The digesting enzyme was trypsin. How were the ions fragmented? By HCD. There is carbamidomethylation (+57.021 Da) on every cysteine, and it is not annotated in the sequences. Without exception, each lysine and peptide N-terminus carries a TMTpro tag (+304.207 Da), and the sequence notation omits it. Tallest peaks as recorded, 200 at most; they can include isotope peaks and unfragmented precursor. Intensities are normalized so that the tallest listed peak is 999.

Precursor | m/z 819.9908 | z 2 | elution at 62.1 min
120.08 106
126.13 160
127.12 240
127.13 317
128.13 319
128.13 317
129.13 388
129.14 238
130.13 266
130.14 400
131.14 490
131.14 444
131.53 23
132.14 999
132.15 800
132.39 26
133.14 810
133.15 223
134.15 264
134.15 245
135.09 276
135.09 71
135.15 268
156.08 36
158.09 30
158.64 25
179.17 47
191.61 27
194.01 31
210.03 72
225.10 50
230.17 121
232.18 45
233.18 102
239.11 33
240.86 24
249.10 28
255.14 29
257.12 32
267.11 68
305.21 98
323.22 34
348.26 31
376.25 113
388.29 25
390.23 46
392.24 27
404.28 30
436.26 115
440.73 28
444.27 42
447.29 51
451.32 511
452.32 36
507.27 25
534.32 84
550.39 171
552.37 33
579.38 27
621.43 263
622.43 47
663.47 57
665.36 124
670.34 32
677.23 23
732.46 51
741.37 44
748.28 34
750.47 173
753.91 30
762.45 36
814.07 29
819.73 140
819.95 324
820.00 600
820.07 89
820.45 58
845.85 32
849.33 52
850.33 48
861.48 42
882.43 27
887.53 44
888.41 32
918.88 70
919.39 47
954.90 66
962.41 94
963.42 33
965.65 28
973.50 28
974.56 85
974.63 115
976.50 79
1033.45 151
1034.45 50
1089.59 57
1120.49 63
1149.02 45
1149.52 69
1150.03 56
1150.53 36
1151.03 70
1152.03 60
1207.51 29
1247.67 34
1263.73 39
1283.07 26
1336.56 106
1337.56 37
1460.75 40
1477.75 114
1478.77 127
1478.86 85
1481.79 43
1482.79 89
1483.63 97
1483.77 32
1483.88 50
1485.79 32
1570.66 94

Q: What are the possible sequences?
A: AASMPVDIVK
Confidence: almost certain, 99%

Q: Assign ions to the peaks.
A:
ion	m/z
y1	451.32
y2	550.39
y3	663.47
y6	974.63
y9	1263.73
b1	376.25
b2	447.29
b3	534.32
b4	665.36
b6	861.48
b7	976.50
b8	1089.59
a1	348.26
tag ion	305.21
reporter	126.13
reporter	127.12
reporter	127.13
reporter	128.13
reporter	128.13
reporter	129.13
reporter	129.14
reporter	130.13
reporter	130.14
reporter	131.14
reporter	131.14
reporter	132.14
reporter	132.15
reporter	133.14
reporter	133.15
reporter	134.15
reporter	134.15
reporter	135.15
y1 isotope	452.32

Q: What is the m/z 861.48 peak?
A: m/z 861.48 represents b6, namely the first 6 residues (AASMPV), charge 1+.

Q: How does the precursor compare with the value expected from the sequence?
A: With a calculated m/z of 819.9909, the error comes to -0.1 ppm.

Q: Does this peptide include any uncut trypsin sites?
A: No site was missed.

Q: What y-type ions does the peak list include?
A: y1, y2, y3, y6 and y9.